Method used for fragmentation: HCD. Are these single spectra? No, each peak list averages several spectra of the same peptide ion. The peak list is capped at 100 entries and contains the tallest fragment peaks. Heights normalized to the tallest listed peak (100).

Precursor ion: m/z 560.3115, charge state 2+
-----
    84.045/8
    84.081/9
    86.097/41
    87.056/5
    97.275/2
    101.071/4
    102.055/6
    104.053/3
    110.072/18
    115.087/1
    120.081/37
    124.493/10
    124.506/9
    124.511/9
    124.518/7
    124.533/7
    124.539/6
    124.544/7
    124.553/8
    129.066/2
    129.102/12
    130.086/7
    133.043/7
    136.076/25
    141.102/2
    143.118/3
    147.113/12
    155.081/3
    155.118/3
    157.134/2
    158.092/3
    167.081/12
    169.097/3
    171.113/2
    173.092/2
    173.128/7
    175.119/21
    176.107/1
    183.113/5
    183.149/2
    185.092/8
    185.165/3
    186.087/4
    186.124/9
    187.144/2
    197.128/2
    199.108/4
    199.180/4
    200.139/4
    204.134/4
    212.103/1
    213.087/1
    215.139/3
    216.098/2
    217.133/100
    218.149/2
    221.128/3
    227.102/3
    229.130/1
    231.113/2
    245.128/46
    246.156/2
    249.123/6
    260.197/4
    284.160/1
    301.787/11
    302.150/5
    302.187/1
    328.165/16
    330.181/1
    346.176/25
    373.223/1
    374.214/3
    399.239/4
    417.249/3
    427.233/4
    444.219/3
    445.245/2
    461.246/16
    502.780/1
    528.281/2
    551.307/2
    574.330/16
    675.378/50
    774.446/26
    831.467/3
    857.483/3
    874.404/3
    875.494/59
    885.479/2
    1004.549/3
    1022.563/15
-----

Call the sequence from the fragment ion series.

In neutral form, the 2+ precursor at m/z 560.3115 has a mass of 1118.608 Da.

Reading from the C-terminal end, the y series starts at water plus a proton (19.018):
y1 175.119: +156.101 = R
y2 246.156: +71.037 = A
y3 374.214: +128.058 = Q
y4 461.246: +87.032 = S
y5 574.330: +113.084 = L/I
y6 675.378: +101.048 = T
y7 774.446: +99.068 = V
y8 875.494: +101.048 = T
y9 1022.563: +147.069 = F
Remaining mass between the last y ion and MH+: 97.05 = P

b-ion series, N-terminus onward, starting at 1.007 (a proton):
b2 245.128: +244.121 = possibly F + P, or L/I + M
b3 346.176: +101.048 = T
b4 445.245: +99.069 = V

We match the spectrum to PFTVTLSQAR, calculated mass 1118.608 Da. Telling L from I takes more than these masses.

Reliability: 99%
Assignments: 217.133 = a2+, 875.494 = y8+, 675.378 = y6+, 245.128 = b2+, 86.097 = imm(L/I), 120.081 = imm(F), 774.446 = y7+, 346.176 = b3+, 175.119 = y1+, 328.165 = b3-H2O+, 461.246 = y4+, 574.330 = y5+, 1022.563 = y9+, 84.045 = imm(Q-NH3), 249.123 = internal-FT, 427.233 = b4-H2O+, 101.071 = imm(Q), 374.214 = y3+, 221.128 = internal-FT-CO, 158.092 = y1-NH3+, 215.139 = internal-TL, 857.483 = y8-H2O+, 444.219 = y4-NH3+, 1004.549 = y9-H2O+, 417.249 = a4+, 551.307 = parent-H2O++, 246.156 = y2+, 187.144 = internal-TL-CO, 528.281 = b5-H2O+, 231.113 = internal-FT-H2O, 216.098 = internal-SQ, 445.245 = b4+, 197.128 = internal-TL-H2O, 229.130 = y2-NH3+, 502.780 = y9-H2O++